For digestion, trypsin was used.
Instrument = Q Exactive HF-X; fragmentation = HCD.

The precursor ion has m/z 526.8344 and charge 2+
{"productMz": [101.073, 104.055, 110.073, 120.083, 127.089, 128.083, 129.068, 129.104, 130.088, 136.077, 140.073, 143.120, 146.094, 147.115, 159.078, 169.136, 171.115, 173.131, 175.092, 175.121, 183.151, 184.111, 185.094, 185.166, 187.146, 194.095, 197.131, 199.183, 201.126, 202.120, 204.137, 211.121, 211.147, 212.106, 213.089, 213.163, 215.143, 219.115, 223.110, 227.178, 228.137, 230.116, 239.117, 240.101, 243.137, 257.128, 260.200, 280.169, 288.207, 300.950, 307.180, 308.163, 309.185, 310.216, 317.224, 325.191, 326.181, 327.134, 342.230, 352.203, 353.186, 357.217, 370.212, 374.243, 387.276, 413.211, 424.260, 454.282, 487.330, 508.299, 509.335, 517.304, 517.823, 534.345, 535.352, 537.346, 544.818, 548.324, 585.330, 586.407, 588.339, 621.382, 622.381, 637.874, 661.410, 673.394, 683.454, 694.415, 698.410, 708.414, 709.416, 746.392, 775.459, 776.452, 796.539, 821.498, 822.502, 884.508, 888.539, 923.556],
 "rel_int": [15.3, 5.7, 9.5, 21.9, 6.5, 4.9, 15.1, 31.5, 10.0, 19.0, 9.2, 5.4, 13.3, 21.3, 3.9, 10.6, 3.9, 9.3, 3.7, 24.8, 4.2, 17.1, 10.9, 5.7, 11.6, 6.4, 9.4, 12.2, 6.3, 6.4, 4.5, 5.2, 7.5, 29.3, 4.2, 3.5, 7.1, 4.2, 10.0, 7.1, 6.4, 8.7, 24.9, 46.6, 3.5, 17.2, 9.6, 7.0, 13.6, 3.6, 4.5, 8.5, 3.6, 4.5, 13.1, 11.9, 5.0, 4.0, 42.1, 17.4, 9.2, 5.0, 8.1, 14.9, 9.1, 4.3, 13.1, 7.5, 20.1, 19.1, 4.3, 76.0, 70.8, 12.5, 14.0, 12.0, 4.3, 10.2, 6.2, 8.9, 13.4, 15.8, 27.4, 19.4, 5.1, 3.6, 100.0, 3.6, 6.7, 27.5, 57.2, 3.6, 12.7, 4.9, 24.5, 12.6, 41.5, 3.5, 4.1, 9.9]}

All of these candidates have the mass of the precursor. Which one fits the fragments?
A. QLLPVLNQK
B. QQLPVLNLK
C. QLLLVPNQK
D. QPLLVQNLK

B (QQLPVLNLK).

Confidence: very high
Interpreted peaks: y_6 = 683.454 | precursor-H2O++ = 517.823 | b_2-NH3 = 240.101 | y_6++ = 342.230 | y_1-H2O = 129.104 | b_2-H2O = 239.117 | y_7 = 796.539 | y_1 = 147.115 | y_4 = 487.330 | b_3-H2O = 352.203 | b_2 = 257.128 | a_1 = 101.073 | y_3 = 374.243 | PVLN internal = 424.260 | b_7-H2O = 775.459 | PVLNL internal = 537.346 | b_5-H2O = 548.324 | y_1-NH3 = 130.088 | y_2 = 260.200 | b_3-NH3 = 353.186 | b_3 = 370.212 | b_6-H2O = 661.410 | y_3-NH3 = 357.217 | LPV internal = 310.216 | b_8-H2O = 888.539